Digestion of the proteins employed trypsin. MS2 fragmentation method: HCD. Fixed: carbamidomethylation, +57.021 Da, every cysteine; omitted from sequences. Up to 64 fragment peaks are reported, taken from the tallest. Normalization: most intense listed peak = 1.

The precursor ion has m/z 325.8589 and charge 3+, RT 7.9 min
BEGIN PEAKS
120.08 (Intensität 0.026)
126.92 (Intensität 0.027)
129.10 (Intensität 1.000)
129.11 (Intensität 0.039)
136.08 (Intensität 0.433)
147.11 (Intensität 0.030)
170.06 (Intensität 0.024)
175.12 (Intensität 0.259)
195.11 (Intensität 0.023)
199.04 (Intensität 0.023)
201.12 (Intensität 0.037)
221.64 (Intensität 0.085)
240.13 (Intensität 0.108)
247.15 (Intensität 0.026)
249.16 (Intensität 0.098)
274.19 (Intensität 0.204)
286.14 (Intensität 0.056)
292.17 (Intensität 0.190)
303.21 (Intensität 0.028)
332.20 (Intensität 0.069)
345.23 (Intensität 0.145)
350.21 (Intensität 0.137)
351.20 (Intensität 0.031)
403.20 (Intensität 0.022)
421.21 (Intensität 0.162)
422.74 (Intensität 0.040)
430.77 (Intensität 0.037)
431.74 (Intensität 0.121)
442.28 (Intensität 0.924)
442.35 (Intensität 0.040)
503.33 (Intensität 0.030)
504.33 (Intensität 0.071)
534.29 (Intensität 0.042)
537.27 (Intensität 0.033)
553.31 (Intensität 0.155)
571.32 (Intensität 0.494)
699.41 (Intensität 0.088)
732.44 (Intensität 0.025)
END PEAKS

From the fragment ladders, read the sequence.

A precursor at m/z 325.8589 with charge 3+ means a neutral mass of 974.555 Da.

From a start of water plus a proton (19.018), the y ions read from the C-terminal end:
y1 175.12: +156.10 = R
y2 274.19: +99.07 = V
y3 345.23: +71.04 = A
y4 442.28: +97.05 = P
y5 571.32: +129.04 = E
y6 699.41: +128.09 = K
From the end of the y ladder to the whole peptide (MH+): 276.15 = a gap that fits L/I + Y (order open)

Together the steps give <276.15>KEPAVR, with each open stretch written as its mass.

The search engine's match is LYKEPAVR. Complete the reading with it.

276.15 Da is LY, whose residues add up to 276.147.
Peptide mass: 974.555 Da (calculated).

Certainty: firm, 99%
Labelled peaks:
129.11 immonium R
136.08 immonium Y
175.12 y1
221.64 y4 2+
249.16 a2
274.19 y2
292.17 internal-YK
345.23 y3
350.21 y6 2+
403.20 internal-YKE-H2O
421.21 internal-YKE
422.74 y7-H2O 2+
431.74 y7 2+
442.28 y4
534.29 b4
553.31 y5-H2O
571.32 y5
699.41 y6